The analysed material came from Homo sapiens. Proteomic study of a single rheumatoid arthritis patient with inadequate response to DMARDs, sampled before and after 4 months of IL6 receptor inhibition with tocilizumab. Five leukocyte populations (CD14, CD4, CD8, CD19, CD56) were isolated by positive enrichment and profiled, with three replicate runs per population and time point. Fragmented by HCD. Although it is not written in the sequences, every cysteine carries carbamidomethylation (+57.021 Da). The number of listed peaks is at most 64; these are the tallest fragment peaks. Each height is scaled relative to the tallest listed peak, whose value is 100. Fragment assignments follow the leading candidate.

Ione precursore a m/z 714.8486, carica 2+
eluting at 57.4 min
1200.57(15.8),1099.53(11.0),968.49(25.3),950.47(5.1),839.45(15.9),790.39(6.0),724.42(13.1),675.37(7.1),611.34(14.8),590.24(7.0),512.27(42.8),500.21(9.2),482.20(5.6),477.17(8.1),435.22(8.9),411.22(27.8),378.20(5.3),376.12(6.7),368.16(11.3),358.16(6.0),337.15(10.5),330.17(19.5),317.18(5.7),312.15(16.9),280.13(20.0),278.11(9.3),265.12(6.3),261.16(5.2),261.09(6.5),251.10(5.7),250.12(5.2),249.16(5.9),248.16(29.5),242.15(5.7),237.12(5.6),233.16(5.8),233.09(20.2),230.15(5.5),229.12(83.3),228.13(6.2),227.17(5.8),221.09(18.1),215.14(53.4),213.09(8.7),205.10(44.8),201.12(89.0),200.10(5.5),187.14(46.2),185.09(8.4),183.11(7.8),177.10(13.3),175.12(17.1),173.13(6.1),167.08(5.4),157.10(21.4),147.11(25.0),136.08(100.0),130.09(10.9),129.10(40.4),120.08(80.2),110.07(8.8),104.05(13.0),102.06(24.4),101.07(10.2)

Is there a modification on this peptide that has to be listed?
No modifications to list.

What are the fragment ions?
Y immonium (136.08), a2 (201.12), b2 (229.12), int(TM-CO) (205.10), y4 (512.27), y1-H2O (129.10), y2 (248.16), y3 (411.22), y8 (968.49), y1 (147.11), E immonium (102.06), int(TM) (233.09), b3 (330.17), b3-H2O (312.15), y7 (839.45), y10 (1200.57), y5 (611.34), y6 (724.42), M immonium (104.05), y9 (1099.53), y1-NH3 (130.09), int(TMED) (477.17), b5 (590.24), int(MED) (376.12), int(ME) (261.09), int(TY) (265.12), int(EDL) (358.16), int(TY-CO) (237.12), y2-H2O (230.15), y8-H2O (950.47)

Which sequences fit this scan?
VETMEDLVTYTK
Estimated probability: 99%

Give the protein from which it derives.
Vinculin (VCL, P18206), residues 151 to 162.